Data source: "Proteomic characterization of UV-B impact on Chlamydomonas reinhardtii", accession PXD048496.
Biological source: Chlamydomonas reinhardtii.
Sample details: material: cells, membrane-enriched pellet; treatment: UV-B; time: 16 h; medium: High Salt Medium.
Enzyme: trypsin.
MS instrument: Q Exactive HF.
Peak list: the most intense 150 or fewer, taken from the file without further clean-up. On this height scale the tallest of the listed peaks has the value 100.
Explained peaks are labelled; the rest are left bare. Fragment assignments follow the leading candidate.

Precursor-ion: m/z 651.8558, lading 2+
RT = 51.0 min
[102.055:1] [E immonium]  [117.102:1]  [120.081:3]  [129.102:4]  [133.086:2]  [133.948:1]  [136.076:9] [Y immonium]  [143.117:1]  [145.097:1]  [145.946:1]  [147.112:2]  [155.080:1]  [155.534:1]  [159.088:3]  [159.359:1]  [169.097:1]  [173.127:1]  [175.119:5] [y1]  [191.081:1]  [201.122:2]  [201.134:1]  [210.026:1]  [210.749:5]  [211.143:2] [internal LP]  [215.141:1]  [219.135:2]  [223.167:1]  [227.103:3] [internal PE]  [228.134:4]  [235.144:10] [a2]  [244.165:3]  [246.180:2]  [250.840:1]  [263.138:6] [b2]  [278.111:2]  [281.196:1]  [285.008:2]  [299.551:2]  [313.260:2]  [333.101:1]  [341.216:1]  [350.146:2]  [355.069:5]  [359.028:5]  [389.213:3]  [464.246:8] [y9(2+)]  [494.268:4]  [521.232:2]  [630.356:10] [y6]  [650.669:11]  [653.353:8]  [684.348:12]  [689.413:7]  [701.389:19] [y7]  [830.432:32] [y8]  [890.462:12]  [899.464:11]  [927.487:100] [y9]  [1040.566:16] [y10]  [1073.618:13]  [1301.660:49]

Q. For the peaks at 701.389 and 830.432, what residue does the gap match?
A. Subtraction gives 129.043, which matches the residue mass of glutamate (E) (129.043).

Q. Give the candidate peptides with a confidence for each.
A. YVLPEAGGDLLR
Conf.: secure

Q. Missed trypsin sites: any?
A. Missed sites: 0.